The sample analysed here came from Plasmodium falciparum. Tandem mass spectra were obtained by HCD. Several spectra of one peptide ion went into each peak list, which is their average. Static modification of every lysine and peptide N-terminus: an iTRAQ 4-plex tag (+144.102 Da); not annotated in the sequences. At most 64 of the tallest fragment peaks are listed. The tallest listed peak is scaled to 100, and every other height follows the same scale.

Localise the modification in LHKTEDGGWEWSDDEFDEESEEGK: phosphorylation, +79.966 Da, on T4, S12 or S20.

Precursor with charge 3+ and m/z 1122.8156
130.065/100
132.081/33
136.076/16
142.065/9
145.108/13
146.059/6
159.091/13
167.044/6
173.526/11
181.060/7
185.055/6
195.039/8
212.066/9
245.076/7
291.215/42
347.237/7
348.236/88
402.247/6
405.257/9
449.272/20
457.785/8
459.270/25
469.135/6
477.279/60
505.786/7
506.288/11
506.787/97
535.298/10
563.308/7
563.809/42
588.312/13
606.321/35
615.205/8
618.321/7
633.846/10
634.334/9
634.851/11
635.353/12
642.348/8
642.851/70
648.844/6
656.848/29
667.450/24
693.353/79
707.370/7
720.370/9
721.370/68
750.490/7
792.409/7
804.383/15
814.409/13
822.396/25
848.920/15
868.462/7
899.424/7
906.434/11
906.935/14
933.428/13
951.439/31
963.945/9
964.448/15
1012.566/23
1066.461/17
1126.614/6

The signal assigned to b6++ at 506.787, b8++ at 563.809 and b10++ at 721.370 is compatible with S12 and not with T4. With the modification on S12 there is a fit to y5+ at 693.353, y6+ at 822.396 and y7+ at 951.439; with it on S20 there is not. Localized to S12: LHKTEDGGWEWS(ph)DDEFDEESEEGK.

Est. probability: 99%
What each peak is:
145.108 intact tag
159.091 imm(W)
245.076 int(ED)
291.215 y1+
348.236 y2+
449.272 b5++
459.270 y3-H2O+
477.279 y3+
506.787 b6++
535.298 b7++
563.809 b8++
588.312 y4-H2O+
606.321 y4+
618.321 int(KTED)
656.848 b9++
667.450 b3+
693.353 y5+
721.370 b10++
750.490 b4-H2O+
804.383 y6-H2O+
814.409 b11++
822.396 y6+
848.920 b12-H3PO4++
906.434 b13-H3PO4++
906.935 b13-H3PO4++ isotope
933.428 y7-H2O+
951.439 y7+
963.945 b14-H3PO4++
964.448 b14-H3PO4++ isotope
1012.566 b6+
1066.461 y8+
1126.614 b8+